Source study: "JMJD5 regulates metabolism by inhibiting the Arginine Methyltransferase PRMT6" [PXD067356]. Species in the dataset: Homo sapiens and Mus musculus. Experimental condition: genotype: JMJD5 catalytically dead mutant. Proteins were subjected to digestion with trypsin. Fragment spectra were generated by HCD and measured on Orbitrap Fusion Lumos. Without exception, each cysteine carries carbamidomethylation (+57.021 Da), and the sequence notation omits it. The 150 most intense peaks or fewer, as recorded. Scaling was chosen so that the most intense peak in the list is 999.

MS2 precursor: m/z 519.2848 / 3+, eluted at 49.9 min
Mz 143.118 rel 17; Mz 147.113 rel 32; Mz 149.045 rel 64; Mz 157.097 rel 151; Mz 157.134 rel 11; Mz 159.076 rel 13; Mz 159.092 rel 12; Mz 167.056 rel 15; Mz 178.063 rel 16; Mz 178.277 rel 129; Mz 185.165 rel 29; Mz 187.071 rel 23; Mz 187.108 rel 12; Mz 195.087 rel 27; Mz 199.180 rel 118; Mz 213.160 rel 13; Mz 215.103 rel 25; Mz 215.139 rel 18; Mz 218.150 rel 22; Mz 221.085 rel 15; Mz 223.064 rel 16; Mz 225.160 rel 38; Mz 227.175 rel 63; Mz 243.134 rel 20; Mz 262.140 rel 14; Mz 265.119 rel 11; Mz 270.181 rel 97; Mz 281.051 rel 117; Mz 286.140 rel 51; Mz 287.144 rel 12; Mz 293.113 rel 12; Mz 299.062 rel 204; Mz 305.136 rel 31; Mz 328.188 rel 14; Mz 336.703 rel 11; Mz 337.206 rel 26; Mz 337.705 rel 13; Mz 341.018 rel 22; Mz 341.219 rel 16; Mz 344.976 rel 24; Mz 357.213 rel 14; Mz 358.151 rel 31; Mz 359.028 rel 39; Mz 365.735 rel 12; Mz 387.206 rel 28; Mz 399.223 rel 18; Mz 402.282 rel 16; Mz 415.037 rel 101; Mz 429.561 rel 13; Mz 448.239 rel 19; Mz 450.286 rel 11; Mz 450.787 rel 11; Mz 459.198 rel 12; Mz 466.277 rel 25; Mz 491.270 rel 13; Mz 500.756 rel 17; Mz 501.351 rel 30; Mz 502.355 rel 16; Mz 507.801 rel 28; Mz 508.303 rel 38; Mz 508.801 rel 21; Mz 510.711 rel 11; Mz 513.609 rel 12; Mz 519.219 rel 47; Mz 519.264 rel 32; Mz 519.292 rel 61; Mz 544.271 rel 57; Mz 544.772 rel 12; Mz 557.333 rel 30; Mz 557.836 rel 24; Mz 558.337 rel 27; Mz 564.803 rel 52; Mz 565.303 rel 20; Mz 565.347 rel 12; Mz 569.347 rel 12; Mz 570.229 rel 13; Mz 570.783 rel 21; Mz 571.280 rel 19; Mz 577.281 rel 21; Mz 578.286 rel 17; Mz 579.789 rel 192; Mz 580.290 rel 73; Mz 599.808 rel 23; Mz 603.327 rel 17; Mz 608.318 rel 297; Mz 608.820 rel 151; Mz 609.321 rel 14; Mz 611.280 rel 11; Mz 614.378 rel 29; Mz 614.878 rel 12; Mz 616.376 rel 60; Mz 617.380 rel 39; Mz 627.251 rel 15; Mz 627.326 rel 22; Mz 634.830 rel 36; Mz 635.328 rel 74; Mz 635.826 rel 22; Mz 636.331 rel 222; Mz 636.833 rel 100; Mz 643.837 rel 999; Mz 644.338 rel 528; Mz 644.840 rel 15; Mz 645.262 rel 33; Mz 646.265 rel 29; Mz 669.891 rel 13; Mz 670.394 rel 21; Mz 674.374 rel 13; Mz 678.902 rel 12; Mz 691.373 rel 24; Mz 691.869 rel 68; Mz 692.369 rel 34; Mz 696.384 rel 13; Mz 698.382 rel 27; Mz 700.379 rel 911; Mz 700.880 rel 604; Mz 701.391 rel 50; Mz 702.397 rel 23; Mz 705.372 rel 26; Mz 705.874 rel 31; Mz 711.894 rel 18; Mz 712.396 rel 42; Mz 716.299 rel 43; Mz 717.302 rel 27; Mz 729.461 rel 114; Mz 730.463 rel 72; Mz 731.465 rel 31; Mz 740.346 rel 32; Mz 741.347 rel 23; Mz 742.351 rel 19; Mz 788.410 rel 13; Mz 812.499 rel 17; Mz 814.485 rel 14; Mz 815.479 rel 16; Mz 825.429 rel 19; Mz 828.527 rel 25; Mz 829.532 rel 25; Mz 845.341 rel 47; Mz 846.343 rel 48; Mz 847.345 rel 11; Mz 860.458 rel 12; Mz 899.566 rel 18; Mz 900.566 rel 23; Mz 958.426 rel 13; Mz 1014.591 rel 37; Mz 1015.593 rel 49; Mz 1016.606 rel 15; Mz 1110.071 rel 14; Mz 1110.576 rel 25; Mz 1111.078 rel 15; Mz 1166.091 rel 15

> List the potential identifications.
(carb)-ILASFREMVYRK (0.85)

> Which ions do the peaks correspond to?
y1 (147.11), b1 (157.10), int AS (159.08), b2 (270.18), b3 (341.22), y10+++ (429.56), y3 (466.28), y7++ (491.27), prec-NH3+++ (513.61), y8++ (564.80), y8++ isotope (565.30), y4 (565.35), y9-NH3++ (599.81), y9++ (608.32), y9++ isotope (608.82), y9++ 2nd isotope (609.32), b10++ (627.33), y10-H2O++ (634.83), y10-NH3++ (635.33), y10-NH3++ isotope (635.83), y10++ (643.84), y10++ isotope (644.34), y10++ 2nd isotope (644.84), y11-H2O++ (691.37), y11-NH3++ (691.87), y11-NH3++ isotope (692.37), y5 (696.38), y11++ (700.38), y11++ isotope (700.88), b11++ (705.37), b11++ isotope (705.87), y6 (825.43), b7 (860.46)